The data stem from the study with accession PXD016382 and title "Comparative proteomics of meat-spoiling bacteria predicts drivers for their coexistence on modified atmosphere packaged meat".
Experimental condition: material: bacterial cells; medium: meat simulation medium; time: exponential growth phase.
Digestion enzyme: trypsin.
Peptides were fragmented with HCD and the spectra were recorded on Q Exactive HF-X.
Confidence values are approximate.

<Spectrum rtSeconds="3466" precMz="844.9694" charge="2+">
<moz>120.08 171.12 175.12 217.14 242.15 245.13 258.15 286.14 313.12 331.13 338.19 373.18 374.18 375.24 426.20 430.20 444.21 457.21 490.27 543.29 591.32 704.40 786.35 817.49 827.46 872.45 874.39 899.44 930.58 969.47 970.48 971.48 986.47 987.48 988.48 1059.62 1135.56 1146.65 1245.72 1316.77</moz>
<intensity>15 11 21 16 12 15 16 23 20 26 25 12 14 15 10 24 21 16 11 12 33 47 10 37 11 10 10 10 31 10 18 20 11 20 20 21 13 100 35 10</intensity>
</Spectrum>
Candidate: IGDSAVSELILTDTVR, probability 99%
Modified residues: none
Formula: C72H125N19O27
Mass error: +14.8 ppm
Backbone bonds with an ion: 13 of 15
Taxon: Brochothrix thermosphacta
Observed mass: 1687.924 Da
Fragment assignments:
b2 171.12
y1 175.12
a3 258.15
b3 286.14
int GDSA 331.13
b4 373.18
y3 375.24
b5-H2O 426.20
b5 444.21
y4 490.27
b6 543.29
y5 591.32
y6 704.40
y7 817.49
b9 872.45
y8 930.58
y9 1059.62
y10 1146.65
y11 1245.72
y12 1316.77